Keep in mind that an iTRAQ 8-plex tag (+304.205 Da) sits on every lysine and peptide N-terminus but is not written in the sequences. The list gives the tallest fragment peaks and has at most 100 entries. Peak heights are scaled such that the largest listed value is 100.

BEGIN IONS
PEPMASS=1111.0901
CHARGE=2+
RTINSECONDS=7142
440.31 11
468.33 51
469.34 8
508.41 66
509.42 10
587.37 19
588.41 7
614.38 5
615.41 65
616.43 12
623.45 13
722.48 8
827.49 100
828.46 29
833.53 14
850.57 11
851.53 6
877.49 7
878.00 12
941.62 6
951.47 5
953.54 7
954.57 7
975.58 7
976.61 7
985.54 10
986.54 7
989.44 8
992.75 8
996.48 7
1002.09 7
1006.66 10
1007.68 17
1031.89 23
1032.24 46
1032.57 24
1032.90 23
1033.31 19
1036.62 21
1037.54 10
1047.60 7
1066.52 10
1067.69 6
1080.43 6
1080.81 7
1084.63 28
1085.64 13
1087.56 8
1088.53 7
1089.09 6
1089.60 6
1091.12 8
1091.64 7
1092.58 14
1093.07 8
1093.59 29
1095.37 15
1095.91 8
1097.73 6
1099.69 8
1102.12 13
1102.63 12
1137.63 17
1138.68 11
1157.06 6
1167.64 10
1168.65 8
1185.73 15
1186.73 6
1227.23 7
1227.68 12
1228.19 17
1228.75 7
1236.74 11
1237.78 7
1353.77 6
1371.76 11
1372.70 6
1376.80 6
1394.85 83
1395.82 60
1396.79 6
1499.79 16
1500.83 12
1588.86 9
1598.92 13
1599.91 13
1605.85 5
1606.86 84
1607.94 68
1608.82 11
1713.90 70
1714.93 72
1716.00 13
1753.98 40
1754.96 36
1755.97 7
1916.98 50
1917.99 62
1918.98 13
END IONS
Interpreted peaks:
508.41,y2
623.45,y3
722.48,y4
850.57,y5
1036.62,y6
1137.63,y7
1236.74,y8
1394.85,y10
1606.86,y12
1753.98,y13
877.49,y13^2
468.33,b1
615.41,b2
827.49,b4
985.54,b6
1084.63,b7
1185.73,b8
1371.76,b9
1499.79,b10
1598.92,b11
1713.90,b12
833.53,y5-17
1376.80,y10-18
1588.86,y12-18
1066.52,b7-18
1167.64,b8-18
1353.77,b9-18
440.31,a1
587.37,a2
1102.12,precursor-18^2
469.34,b1 M+1
509.42,y2 M+1
616.43,b2 M+1
828.46,b4 M+1
851.53,y5 M+1
986.54,b6 M+1
1037.54,y6 M+1
1067.69,b7-18 M+1
1085.64,b7 M+1
1138.68,y7 M+1
1168.65,b8-18 M+1
1186.73,b8 M+1
1237.78,y8 M+1
1372.70,b9 M+1
1395.82,y10 M+1
1500.83,b10 M+1
1599.91,b11 M+1
1607.94,y12 M+1
1714.93,b12 M+1
1754.96,y13 M+1
Candidate: YFPDGTVTWQVDGK (prob. 99%)
Modified residues: only the fixed ones
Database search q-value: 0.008
Precursor neutral mass: 2220.166 Da
Order not fixed by the main ion series: P3-D4, G5-T6, G13-K14

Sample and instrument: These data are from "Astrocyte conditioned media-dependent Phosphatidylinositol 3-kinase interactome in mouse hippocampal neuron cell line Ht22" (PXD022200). Taxon: Mus musculus. Recorded for this sample: strain: Ht22; material: cells; extract: PI3K p85 immunoprecipitate; mixed channels: astrocyte conditioned media x3, cell-free media x3, blocking-peptide negative control. Enzyme used for proteolysis: trypsin. How were the spectra acquired? On Orbitrap Fusion, using CID. Fragments were measured at unit resolution, so match them within 0.5 m/z.